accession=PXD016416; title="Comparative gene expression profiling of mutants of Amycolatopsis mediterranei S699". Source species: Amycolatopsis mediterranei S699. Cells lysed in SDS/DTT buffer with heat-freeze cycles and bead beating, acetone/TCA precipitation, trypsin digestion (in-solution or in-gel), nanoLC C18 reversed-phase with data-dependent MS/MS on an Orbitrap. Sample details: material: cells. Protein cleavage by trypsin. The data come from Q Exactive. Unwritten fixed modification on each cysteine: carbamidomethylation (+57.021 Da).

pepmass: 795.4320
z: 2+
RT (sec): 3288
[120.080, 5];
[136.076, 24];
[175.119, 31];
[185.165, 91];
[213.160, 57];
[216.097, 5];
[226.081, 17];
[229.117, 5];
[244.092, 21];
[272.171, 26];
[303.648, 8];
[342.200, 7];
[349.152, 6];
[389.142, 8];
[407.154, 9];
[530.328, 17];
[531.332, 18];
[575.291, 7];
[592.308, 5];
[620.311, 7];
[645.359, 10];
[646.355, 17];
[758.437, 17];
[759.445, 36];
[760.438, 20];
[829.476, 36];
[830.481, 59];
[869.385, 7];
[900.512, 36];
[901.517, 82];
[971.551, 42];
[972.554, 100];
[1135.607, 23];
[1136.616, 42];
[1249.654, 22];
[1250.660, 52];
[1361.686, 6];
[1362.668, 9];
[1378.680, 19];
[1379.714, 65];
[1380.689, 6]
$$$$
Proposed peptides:
1. LVENYAAALDEILR (confidence 99%)
Elemental formula: C71H116N18O23; Precursor error: +2.1 ppm; Matched intensity: 36%; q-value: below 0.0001; Stretches of unproven order: L1-V2, N4-Y5, E11-L13
Peak assignments:
136.076  Imm-Y
175.119  y1+
185.165  a2+
213.160  b2+
342.200  b3+
349.152  internal NYA
389.142  internal ENY-H2O
407.154  internal ENY
530.328  y4+
645.359  y5+
758.437  y6+
829.476  y7+
900.512  y8+
971.551  y9+